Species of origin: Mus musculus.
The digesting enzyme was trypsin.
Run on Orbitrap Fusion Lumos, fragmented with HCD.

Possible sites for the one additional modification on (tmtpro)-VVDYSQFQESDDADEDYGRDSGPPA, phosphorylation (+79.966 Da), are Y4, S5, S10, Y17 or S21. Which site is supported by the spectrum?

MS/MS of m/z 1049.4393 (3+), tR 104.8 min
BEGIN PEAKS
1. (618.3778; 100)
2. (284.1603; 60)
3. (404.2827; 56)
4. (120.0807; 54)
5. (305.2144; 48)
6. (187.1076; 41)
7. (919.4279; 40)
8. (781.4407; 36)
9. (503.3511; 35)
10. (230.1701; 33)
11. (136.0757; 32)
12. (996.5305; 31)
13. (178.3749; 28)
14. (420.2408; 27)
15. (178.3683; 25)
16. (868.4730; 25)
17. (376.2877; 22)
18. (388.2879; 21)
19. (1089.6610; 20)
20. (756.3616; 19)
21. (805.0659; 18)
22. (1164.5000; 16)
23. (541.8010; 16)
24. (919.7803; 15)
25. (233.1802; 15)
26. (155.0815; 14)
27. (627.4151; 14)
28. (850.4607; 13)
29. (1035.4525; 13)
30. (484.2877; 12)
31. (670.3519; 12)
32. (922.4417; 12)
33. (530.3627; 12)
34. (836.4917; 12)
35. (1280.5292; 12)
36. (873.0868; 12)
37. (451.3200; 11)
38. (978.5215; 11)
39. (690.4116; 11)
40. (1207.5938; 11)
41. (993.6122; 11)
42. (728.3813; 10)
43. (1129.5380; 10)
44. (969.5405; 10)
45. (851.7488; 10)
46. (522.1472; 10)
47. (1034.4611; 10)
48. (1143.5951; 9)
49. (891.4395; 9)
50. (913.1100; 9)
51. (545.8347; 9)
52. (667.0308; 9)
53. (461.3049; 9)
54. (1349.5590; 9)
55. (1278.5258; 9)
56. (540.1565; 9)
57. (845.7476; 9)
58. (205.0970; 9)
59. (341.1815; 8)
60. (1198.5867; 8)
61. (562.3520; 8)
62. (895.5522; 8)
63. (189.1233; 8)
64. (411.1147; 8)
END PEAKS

(tmtpro)-VVDYSQFQES(ph)DDADEDYGRDSGPPA, modified at S10. S10 fits b5 at 868.4730, b6 at 996.5305 and b7 at 1143.5951; the alternative, S5, fails to. S10, not Y4, is consistent with b4 at 781.4407, b5 at 868.4730 and b6 at 996.5305. When tested against y9 at 919.4279, y10 at 1034.4611 and y13 at 1349.5590, the placement at S10 holds and the placement at Y17 does not.

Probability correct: 99%
Assignments: {"120.0807": "imm(F)", "136.0757": "imm(Y)", "155.0815": "internal-GP", "187.1076": "y2", "284.1603": "y3", "305.2144": "cleaved tag", "341.1815": "y4", "376.2877": "a1", "404.2827": "b1", "503.3511": "b2", "618.3778": "b3", "756.3616": "y8", "781.4407": "b4", "850.4607": "b5-H2O", "868.4730": "b5", "919.4279": "y9", "978.5215": "b6-H2O", "996.5305": "b6", "1034.4611": "y10", "1143.5951": "b7", "1278.5258": "y12", "1349.5590": "y13"}